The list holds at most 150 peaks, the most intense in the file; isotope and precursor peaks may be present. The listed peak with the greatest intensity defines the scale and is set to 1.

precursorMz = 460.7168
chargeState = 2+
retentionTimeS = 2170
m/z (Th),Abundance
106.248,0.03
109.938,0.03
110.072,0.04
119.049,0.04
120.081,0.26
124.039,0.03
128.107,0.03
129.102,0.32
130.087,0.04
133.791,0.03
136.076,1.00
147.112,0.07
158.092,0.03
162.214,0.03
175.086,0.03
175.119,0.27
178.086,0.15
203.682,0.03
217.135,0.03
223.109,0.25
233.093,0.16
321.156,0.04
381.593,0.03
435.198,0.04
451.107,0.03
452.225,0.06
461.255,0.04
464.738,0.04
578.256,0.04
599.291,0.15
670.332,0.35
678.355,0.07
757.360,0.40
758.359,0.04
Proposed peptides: {"YSAFNYR": 0.99}
PTMs: none
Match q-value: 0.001
Taxon: Homo sapiens
Assigned peaks: 120.081 is imm F; 136.076 is imm Y; 158.092 is y1-NH3; 175.119 is y1; 223.109 is a2; 233.093 is b2-H2O; 321.156 is y2-NH3; 435.198 is y3-NH3; 452.225 is y3; 599.291 is y4; 670.332 is y5; 757.360 is y6; 758.359 is y6 13C

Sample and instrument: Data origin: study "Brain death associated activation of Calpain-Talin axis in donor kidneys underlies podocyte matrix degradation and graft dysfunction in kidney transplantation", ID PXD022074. The sample was taken from Homo sapiens. Recorded for this sample: run type: fraction series; material: kidney cortex biopsy, pooled; fraction: gel slice 10. Proteins were subjected to digestion with trypsin. For these measurements the instrument was Q Exactive HF.